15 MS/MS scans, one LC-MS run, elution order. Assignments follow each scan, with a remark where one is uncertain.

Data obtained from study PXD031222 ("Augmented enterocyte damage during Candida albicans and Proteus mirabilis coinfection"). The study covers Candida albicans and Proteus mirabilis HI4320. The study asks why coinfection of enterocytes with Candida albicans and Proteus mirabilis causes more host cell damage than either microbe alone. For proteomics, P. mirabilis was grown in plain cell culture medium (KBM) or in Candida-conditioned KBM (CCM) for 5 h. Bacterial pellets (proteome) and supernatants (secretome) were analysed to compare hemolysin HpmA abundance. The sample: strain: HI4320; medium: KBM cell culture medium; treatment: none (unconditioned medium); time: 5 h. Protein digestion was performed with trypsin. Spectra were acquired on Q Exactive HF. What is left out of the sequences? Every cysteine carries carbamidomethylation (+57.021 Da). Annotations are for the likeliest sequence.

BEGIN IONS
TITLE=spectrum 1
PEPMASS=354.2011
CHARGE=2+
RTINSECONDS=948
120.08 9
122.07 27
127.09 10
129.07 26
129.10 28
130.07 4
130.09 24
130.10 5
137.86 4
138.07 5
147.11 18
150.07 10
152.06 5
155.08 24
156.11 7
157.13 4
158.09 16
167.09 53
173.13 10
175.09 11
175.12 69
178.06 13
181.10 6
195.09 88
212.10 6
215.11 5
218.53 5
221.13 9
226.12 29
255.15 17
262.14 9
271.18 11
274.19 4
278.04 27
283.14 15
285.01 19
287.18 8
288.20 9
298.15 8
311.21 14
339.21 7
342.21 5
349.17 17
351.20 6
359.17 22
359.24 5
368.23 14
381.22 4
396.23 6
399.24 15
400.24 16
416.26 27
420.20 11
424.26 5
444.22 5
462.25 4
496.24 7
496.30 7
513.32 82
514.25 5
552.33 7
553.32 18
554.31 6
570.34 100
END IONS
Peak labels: 127.09 = int GP-CO | 129.07 = int GA | 155.08 = int GP | 158.09 = y1-NH3 | 167.09 = a2 | 175.09 = b4++ | 175.12 = y1 | 195.09 = b2 | 212.10 = int GPG | 226.12 = int PGA | 271.18 = y2-NH3 | 283.14 = int GPGA | 288.20 = y2 | 339.21 = int PGAI | 342.21 = y3-NH3 | 359.24 = y3 | 399.24 = y4-NH3 | 416.26 = y4 | 420.20 = b5 | 513.32 = y5 | 553.32 = y6-NH3 | 570.34 = y6
Ranked matches:
- HGPGAIR (0.99)
Calculated monoisotopic mass: 706.3875 Da; Cleavages seen: 6 of 6; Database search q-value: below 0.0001; Residues the ladder does not order: none

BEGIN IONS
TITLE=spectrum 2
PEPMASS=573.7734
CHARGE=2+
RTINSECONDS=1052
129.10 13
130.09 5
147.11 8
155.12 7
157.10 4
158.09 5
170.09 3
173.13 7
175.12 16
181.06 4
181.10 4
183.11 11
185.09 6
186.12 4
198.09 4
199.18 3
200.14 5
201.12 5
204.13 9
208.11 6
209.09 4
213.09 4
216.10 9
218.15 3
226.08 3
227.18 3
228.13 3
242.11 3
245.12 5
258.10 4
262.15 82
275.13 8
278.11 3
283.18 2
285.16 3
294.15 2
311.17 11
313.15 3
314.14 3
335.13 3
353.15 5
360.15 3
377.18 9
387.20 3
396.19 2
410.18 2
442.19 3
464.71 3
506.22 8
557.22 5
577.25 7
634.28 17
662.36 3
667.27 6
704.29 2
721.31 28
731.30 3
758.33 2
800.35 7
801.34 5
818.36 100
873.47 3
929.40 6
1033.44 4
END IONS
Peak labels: 157.10 = int PS-CO | 158.09 = y1-NH3 | 173.13 = a2 | 175.12 = y1 | 183.11 = b2-H2O | 185.09 = int PS | 198.09 = int SQ-H2O | 201.12 = b2 | 216.10 = int SQ | 242.11 = int PSG | 245.12 = y2-NH3 | 262.15 = y2 | 311.17 = b3-H2O | 313.15 = int SQP | 360.15 = y3-NH3 | 377.18 = y3 | 442.19 = int PSGAE | 464.71 = y9-H2O++ | 506.22 = y4 | 557.22 = int PSGAED | 577.25 = y5 | 634.28 = y6 | 704.29 = y7-NH3 | 721.31 = y7 | 800.35 = y8-H2O | 801.34 = y8-NH3 | 818.36 = y8 | 929.40 = y9-NH3
Ranked matches:
- LSQPSGAEDSR (0.99)
Calculated monoisotopic mass: 1145.5313 Da; Cleavages seen: 9 of 10; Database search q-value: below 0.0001; Residues the ladder does not order: L1-S2

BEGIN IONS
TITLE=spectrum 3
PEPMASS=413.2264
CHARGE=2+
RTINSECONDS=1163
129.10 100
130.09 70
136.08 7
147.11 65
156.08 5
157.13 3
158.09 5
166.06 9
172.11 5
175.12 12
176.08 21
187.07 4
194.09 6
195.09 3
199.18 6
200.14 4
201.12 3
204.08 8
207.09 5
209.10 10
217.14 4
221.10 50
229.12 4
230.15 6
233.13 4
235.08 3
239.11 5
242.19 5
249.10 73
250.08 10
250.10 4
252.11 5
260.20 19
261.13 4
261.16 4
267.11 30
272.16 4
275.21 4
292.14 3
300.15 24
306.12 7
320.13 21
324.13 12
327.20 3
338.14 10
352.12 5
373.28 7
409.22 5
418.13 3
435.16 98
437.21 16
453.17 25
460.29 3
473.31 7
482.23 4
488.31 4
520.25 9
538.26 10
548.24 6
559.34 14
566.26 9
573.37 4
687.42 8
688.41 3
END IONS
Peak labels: 129.10 = y1-H2O | 130.09 = y1-NH3 | 147.11 = y1 | 187.07 = int AD | 201.12 = int DL-CO | 209.10 = int HA | 229.12 = int DL | 239.11 = a2 | 242.19 = y2-H2O | 249.10 = b2-H2O | 260.20 = y2 | 267.11 = b2 | 300.15 = int ADL | 320.13 = b3-H2O | 324.13 = int HAD | 338.14 = b3 | 373.28 = y3 | 435.16 = b4-H2O | 437.21 = int HADL | 453.17 = b4 | 488.31 = y4 | 538.26 = a5 | 548.24 = b5-H2O | 559.34 = y5 | 566.26 = b5
Ranked matches:
- EHADLLK (0.99)
Calculated monoisotopic mass: 824.4392 Da; Cleavages seen: 5 of 6; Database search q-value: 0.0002; Residues the ladder does not order: E1-H2

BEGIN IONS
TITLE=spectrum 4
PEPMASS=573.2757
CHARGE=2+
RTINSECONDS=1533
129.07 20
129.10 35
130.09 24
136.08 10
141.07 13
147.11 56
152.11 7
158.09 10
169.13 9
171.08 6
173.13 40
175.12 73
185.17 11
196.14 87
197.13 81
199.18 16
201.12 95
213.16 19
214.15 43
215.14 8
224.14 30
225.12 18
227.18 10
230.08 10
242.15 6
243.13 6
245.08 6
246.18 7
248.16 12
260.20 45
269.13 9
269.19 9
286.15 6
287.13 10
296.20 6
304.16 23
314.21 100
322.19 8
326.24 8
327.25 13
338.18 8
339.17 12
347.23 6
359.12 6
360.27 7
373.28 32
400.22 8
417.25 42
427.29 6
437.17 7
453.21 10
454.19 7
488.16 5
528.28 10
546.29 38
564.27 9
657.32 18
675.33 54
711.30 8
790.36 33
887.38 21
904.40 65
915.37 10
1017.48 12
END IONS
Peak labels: 158.09 = y1-NH3 | 175.12 = y1 | 214.15 = a2 | 224.14 = b2-H2O | 225.12 = b2-NH3 | 242.15 = b2 | 286.15 = y2-H2O | 287.13 = y2-NH3 | 304.16 = y2 | 338.18 = b3-H2O | 339.17 = b3-NH3 | 359.12 = int NDE | 400.22 = y3-NH3 | 417.25 = y3 | 453.21 = b4-H2O | 454.19 = b4-NH3 | 488.16 = int NDEE | 528.28 = y4-H2O | 546.29 = y4 | 564.27 = precursor-H2O++ | 657.32 = y5-H2O | 675.33 = y5 | 711.30 = b6-H2O | 790.36 = y6 | 887.38 = y7-NH3 | 904.40 = y7 | 1017.48 = y8
Ranked matches:
- QLNDEELER (0.99)
Calculated monoisotopic mass: 1144.5360 Da; Cleavages seen: 8 of 8; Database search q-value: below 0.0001; Residues the ladder does not order: none

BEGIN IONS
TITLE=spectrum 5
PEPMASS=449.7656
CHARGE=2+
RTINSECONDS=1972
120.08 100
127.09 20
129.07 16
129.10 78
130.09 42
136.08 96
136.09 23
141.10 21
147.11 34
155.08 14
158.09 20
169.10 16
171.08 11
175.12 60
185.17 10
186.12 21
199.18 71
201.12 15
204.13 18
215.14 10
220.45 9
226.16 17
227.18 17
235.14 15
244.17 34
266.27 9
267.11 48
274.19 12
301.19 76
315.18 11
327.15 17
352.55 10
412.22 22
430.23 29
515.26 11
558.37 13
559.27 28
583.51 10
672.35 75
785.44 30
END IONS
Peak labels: 129.10 = y1-H2O | 130.09 = y1-NH3 | 147.11 = y1 | 199.18 = a2 | 226.16 = y2-H2O | 227.18 = b2 | 244.17 = y2 | 301.19 = y3 | 412.22 = y4-H2O | 430.23 = y4 | 559.27 = y5 | 672.35 = y6 | 785.44 = y7
Ranked matches:
- ILIEEGPK (0.99)
Calculated monoisotopic mass: 897.5171 Da; Cleavages seen: 7 of 7; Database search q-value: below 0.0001; Residues the ladder does not order: none

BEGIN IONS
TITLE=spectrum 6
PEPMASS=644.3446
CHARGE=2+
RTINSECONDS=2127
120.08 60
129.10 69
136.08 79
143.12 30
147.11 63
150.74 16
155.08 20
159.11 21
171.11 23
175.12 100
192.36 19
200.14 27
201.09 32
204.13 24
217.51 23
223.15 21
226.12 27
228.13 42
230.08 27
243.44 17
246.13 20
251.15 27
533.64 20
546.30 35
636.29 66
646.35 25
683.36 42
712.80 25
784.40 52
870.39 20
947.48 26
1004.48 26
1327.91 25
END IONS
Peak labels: 136.08 = imm(Y) | 143.12 = a2 | 171.11 = b2 | 175.12 = y1 | 228.13 = int GLG | 546.30 = y5 | 683.36 = y6 | 784.40 = y7 | 947.48 = y8 | 1004.48 = y9
Ranked matches:
- LGLGYTHNGLSR (0.99)
Calculated monoisotopic mass: 1286.6731 Da; Cleavages seen: 7 of 11; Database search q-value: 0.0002; Residues the ladder does not order: L1-G2, N8-S11

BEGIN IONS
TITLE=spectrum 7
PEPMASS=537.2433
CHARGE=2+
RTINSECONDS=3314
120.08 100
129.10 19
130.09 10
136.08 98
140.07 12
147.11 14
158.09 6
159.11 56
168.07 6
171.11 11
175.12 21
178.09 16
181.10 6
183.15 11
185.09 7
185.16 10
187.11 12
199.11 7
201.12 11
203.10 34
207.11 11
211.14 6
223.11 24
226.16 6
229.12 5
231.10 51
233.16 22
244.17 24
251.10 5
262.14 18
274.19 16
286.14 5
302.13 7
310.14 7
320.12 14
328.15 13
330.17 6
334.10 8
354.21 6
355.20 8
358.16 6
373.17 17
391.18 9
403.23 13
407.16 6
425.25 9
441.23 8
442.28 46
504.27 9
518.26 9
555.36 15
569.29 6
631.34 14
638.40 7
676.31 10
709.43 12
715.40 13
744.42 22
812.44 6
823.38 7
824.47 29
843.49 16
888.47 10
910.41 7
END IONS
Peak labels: 120.08 = imm(F) | 129.10 = y1-H2O | 130.09 = y1-NH3 | 136.08 = imm(Y) | 147.11 = y1 | 223.11 = a2 | 251.10 = b2 | 262.14 = y2 | 286.14 = int GDI | 320.12 = int FGD | 358.16 = int DIE | 373.17 = y3-H2O | 391.18 = y3 | 407.16 = int SFGD | 504.27 = y4 | 676.31 = y6 | 823.38 = y7 | 910.41 = y8
Ranked matches:
- YSFGDIEDK (0.99)
Calculated monoisotopic mass: 1072.4713 Da; Cleavages seen: 7 of 8; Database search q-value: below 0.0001; Residues the ladder does not order: G4-D5
Probable second peptide in the scan: TEVLIDEVR/2 at m/z 537.30, with 175.12 = y1 | 231.10 = b2 | 274.19 = y2 | 330.17 = b3 | 403.23 = y3 | 518.26 = y4 | 631.34 = y5 | 744.42 = y6 | 843.49 = y7

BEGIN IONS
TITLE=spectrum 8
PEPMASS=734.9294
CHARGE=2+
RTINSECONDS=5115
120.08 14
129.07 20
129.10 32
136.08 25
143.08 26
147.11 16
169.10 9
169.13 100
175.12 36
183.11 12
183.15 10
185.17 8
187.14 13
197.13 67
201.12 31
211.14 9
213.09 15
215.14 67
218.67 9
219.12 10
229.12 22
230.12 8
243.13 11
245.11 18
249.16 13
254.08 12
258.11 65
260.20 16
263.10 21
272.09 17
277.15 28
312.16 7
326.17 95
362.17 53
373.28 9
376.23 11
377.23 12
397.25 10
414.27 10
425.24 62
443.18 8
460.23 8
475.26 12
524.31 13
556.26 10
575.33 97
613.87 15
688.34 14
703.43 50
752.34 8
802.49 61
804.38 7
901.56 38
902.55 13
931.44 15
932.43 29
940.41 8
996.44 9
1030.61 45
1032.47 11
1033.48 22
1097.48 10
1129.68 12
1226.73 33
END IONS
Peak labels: 120.08 = imm(F) | 175.12 = y1 | 215.14 = a2 | 243.13 = b2 | 326.17 = int PVE | 425.24 = int PVEV | 524.31 = int PVEVV | 575.33 = y5 | 613.87 = y11++ | 703.43 = y6 | 802.49 = y7 | 901.56 = y8 | 1030.61 = y9 | 1129.68 = y10 | 1226.73 = y11
Ranked matches:
- EIPVEVVKPGFVR (0.99)
Calculated monoisotopic mass: 1467.8449 Da; Cleavages seen: 8 of 12; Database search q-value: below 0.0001; Residues the ladder does not order: E1-I2, P9-V12

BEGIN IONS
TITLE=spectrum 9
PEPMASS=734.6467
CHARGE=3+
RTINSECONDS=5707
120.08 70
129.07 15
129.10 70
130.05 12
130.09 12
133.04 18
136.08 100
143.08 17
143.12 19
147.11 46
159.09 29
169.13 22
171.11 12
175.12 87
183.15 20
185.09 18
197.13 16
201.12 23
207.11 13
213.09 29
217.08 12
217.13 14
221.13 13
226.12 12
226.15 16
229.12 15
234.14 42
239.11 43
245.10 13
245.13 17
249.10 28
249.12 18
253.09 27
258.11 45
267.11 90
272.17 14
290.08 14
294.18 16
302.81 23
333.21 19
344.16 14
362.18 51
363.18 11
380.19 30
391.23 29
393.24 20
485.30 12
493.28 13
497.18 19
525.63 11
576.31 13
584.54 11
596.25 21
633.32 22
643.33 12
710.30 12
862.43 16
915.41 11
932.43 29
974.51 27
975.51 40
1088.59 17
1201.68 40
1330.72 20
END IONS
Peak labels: 120.08 = imm(F) | 129.10 = y1-H2O | 130.09 = y1-NH3 | 133.04 = imm(C(cam)) | 136.08 = imm(Y) | 147.11 = y1 | 159.09 = imm(W) | 234.14 = y2 | 249.10 = b4++ | 253.09 = b2 | 333.21 = y3 | 344.16 = int PM[+15.9949]V | 497.18 = b4 | 576.31 = y5 | 596.25 = b5 | 710.30 = b6
Ranked matches:
- HDPM[+15.9949]VNESYCETFGWVSK (0.90)
Calculated monoisotopic mass: 2200.9194 Da; Cleavages seen: 8 of 17; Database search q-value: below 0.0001; Residues the ladder does not order: H1-D2, P3-M4, E7-F13, G14-W15

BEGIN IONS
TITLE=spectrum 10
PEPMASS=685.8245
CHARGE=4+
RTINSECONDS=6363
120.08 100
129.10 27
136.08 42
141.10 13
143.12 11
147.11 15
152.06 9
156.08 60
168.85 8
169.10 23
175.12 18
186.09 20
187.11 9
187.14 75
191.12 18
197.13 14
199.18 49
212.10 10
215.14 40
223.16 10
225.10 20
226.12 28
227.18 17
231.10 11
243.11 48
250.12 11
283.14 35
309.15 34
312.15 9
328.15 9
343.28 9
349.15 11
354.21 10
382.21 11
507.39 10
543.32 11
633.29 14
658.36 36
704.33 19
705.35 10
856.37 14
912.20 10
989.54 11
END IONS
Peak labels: 120.08 = imm(F) | 136.08 = imm(Y) | 156.08 = y1 | 199.18 = a2 | 225.10 = y2-H2O | 227.18 = b2 | 243.11 = y2 | 349.15 = int ANY | 633.29 = y5 | 704.33 = y6
Ranked matches:
- IIEQGDNHHFTAPQTEAFANYLSH (0.60)
- other (0.40)

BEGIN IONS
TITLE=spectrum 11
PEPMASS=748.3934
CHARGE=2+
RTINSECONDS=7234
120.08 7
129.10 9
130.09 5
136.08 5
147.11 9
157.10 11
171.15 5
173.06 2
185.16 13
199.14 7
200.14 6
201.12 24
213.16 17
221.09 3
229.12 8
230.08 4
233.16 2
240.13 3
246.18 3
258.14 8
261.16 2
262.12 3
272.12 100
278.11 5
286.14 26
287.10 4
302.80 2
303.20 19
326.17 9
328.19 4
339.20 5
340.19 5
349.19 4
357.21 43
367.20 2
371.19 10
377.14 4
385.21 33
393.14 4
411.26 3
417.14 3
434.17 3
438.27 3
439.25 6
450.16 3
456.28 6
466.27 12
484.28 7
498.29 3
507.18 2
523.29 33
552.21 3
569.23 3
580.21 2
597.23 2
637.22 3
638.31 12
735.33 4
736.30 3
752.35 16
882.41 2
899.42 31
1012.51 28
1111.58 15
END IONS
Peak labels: 120.08 = imm(F) | 129.10 = a2 | 130.09 = y1-NH3 | 136.08 = imm(Y) | 147.11 = y1 | 157.10 = b2 | 173.06 = int GD | 185.16 = int IV-CO | 201.12 = int DI-CO | 213.16 = int IV | 221.09 = int GY | 229.12 = int DI | 230.08 = int ND | 233.16 = int IF-CO | 246.18 = y2 | 261.16 = int IF | 262.12 = int FN | 272.12 = b3 | 278.11 = int GYG | 286.14 = int GDI | 287.10 = int NDG | 303.20 = y3 | 328.19 = int DIV | 357.21 = a4 | 367.20 = b4-H2O | 385.21 = b4 | 393.14 = int DGYG | 434.17 = int FNDG | 450.16 = int NDGY | 456.28 = a5 | 466.27 = y4 | 484.28 = b5 | 523.29 = y5 | 638.31 = y6 | 735.33 = y7-NH3 | 752.35 = y7 | 882.41 = y8-NH3 | 899.42 = y8 | 1012.51 = y9 | 1111.58 = y10
Ranked matches:
- VGDIVIFNDGYGVK (0.99)
Calculated monoisotopic mass: 1494.7718 Da; Cleavages seen: 12 of 13; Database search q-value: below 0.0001; Residues the ladder does not order: V1-G2

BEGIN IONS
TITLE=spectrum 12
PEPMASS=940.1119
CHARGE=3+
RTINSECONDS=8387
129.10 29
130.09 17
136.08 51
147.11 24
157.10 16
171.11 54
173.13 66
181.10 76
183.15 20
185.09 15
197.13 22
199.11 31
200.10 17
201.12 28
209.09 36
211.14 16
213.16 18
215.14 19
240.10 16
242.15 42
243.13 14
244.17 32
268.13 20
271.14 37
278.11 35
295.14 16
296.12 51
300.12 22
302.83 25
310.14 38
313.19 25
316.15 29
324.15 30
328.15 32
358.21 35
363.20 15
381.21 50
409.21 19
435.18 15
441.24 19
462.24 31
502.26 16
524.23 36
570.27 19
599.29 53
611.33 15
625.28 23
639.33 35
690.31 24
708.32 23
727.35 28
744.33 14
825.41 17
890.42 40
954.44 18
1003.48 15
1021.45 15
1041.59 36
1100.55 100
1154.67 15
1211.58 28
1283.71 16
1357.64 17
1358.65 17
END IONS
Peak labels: 129.10 = y1-H2O | 130.09 = y1-NH3 | 136.08 = imm(Y) | 147.11 = y1 | 199.11 = a2 | 209.09 = b2-H2O | 296.12 = b3-H2O | 310.14 = int PTE-H2O | 316.15 = int SLD | 328.15 = int PTE | 409.21 = b4-H2O | 441.24 = int PTEI | 462.24 = y3 | 502.26 = y7++ | 524.23 = b5-H2O | 570.27 = int PTEIE | 599.29 = y4 | 625.28 = b6-H2O | 639.33 = int PLYQH | 727.35 = y5 | 744.33 = b7 | 825.41 = int PLYQHW | 890.42 = y6 | 1003.48 = y7 | 1021.45 = b9 | 1100.55 = y8 | 1211.58 = y9-NH3 | 1357.64 = y10 | 1358.65 = y10 13C
Ranked matches:
- EPSLDTTYNPTEIEQPLYQHWEK (0.90)
Calculated monoisotopic mass: 2817.3134 Da; Cleavages seen: 10 of 22; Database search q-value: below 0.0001; Residues the ladder does not order: E1-T7, Y8-N9, P10-I13, E14-Q15, W21-E22
Probable second peptide in the scan: VAAAQGVELGTGIELINPK/2 at m/z 940.53, with 171.11 = b2 | 242.15 = b3 | 244.17 = y2 | 313.19 = b4 | 358.21 = y3 | 1041.59 = y10

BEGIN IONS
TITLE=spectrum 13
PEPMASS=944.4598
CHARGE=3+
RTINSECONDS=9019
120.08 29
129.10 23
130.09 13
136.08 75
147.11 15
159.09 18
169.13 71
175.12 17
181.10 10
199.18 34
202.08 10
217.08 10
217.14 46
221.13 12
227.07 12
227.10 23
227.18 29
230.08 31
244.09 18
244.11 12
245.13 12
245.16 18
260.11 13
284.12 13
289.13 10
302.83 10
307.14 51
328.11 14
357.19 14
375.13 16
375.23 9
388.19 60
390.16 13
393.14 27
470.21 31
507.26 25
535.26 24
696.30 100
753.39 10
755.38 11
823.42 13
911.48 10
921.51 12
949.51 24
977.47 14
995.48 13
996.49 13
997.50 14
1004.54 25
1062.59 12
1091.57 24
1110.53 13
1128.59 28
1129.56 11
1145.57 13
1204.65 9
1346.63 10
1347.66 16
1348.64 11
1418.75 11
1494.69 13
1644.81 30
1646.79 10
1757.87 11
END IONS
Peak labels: 129.10 = y1-H2O | 130.09 = y1-NH3 | 136.08 = imm(Y) | 147.11 = y1 | 159.09 = imm(W) | 217.14 = a2 | 245.13 = b2 | 284.12 = int PEG | 289.13 = y2-H2O | 307.14 = y2 | 357.19 = int GWI | 375.13 = int MQD | 390.16 = int PEY | 470.21 = y3 | 696.30 = y5 | 977.47 = y8 | 1644.81 = y14 | 1757.87 = y15
Ranked matches:
- LMQDTEGWILPEGDRIPAIPEYCK (0.90)
Calculated monoisotopic mass: 2830.3670 Da; Cleavages seen: 8 of 23; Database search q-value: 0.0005; Residues the ladder does not order: L1-M2, Q3-I9, P11-I16, P17-I19, P20-E21

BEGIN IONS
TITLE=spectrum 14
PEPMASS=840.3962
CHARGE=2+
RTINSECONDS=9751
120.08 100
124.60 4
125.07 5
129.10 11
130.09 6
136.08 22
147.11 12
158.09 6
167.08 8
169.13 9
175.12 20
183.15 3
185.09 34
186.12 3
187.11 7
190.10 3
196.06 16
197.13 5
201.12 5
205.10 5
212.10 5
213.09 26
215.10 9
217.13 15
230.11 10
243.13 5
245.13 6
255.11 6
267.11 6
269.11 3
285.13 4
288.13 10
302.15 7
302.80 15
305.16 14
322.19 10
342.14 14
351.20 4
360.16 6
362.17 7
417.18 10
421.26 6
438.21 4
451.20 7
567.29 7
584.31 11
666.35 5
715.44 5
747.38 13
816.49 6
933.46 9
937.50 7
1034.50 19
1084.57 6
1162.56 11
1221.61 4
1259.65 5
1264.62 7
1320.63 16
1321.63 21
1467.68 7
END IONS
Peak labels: 120.08 = imm(F) | 136.08 = imm(Y) | 158.09 = y1-NH3 | 175.12 = y1 | 185.09 = a2 | 205.10 = int FG | 212.10 = int TQ-H2O | 213.09 = b2 | 217.13 = int PF-CO | 230.11 = int TQ | 245.13 = int PF | 288.13 = int TW | 302.15 = int PFG | 305.16 = y2-NH3 | 322.19 = y2 | 342.14 = b3-H2O | 360.16 = b3 | 417.18 = b4 | 421.26 = y3 | 451.20 = int TWY | 567.29 = y4-NH3 | 584.31 = y4 | 747.38 = y5 | 933.46 = y6 | 1034.50 = y7 | 1162.56 = y8 | 1320.63 = y10 | 1321.63 = y10 13C
Ranked matches:
- DPFGTQTWYYVFR (0.99)
Calculated monoisotopic mass: 1678.7780 Da; Cleavages seen: 11 of 12; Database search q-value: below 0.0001; Residues the ladder does not order: D1-P2

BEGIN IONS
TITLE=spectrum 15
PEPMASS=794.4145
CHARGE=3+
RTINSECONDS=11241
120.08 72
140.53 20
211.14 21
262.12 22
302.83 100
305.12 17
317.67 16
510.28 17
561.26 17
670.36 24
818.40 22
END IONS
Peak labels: 120.08 = imm(F) | 561.26 = y4 | 670.36 = b6 | 818.40 = y7
Ranked matches:
- [-17.0265]-QLAFNILPLLVDNEGSIQEER (0.60)
- other (0.40)